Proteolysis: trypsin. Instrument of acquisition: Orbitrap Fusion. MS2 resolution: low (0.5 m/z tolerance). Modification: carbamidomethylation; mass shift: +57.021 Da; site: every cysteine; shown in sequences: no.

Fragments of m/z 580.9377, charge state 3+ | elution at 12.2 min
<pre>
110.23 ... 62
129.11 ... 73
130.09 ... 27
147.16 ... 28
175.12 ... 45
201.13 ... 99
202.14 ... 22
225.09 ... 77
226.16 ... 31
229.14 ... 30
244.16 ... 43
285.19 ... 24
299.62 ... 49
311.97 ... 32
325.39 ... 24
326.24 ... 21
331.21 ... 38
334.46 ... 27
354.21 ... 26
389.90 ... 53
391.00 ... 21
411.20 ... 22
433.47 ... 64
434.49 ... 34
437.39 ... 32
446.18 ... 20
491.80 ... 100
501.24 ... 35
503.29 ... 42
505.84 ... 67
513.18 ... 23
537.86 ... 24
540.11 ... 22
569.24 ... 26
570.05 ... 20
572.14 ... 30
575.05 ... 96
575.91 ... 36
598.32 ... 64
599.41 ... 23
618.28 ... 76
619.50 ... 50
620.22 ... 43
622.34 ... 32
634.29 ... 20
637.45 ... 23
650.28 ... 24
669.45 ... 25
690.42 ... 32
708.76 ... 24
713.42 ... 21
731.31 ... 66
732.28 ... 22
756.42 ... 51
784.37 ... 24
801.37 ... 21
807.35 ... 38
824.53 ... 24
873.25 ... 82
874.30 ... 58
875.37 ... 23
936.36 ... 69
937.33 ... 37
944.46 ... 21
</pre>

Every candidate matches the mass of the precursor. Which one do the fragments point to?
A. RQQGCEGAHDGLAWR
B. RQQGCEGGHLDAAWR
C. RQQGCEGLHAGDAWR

(B)

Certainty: 0.99
Peak assignments: 110.23 imm. H | 129.11 a1 | 175.12 y1 | 285.19 b2 | 437.39 b8^2 or b12^3 | 491.80 y9^2 | 503.29 y4 | 505.84 b9^2 | 575.05 parent-H2O^3 | 618.28 y5 | 620.22 b11^2 | 713.42 y6-H2O | 731.31 y6 | 732.28 y6 iso1 | 873.25 b8 | 874.30 b8 iso1